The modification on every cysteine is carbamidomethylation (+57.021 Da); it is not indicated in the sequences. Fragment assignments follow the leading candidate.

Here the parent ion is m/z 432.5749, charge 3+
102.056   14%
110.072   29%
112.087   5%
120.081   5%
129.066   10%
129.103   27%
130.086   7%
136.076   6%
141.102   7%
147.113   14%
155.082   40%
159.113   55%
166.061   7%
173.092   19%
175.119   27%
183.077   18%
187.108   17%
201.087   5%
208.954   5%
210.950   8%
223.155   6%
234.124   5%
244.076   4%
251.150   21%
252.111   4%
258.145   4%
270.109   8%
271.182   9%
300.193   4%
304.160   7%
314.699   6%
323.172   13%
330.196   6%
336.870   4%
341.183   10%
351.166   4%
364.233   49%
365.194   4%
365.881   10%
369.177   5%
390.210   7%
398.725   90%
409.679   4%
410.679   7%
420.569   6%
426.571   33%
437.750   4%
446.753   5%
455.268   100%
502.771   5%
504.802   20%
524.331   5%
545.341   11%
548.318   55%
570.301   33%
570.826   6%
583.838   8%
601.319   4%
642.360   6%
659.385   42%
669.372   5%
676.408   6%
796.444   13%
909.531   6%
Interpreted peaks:
a1	102.06
immonium H	110.07
immonium R-NH3	112.09
int. SV-CO	159.11
a2	173.09
y1	175.12
b2-H2O	183.08
int. SV	187.11
b2	201.09
int. LH-CO	223.16
int. LH	251.15
int. HN	252.11
int. KE	258.15
b3-H2O	270.11
int. SVL	300.19
y2	304.16
y5^2	330.20
y8^3	336.87
int. LHN	365.19
y9^3	365.88
b4-H2O	369.18
y6-NH3^2	390.21
y6^2	398.73
prec-H2O^3	426.57
y7-NH3^2	446.75
y7^2	455.27
y8^2	504.80
y4	545.34
y9^2	548.32
y10^2	583.84
y5-NH3	642.36
y5	659.39
y6	796.44
y7	909.53
Top candidate: EASVLHNLKER
Assignment confidence: near certain
Modifications: none
Precursor mass error: +2.7 ppm
Explained intensity: 67%
Bond coverage: 9 of 10
From protein: Myosin-9 (MYH9, P35579)
Organism: Homo sapiens
Neutral mass: 1294.703 Da
Order not shown by the fragments: L8-K9

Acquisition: The biological source of the sample is Homo sapiens. Experimental condition: strain: HUVEC; material: endothelial cell lysate immunoprecipitate; treatment: VEGF; time: 60 min; method: nanoLC-MS/MS Q Exactive, label-free DDA. Peptide fragmentation: HCD.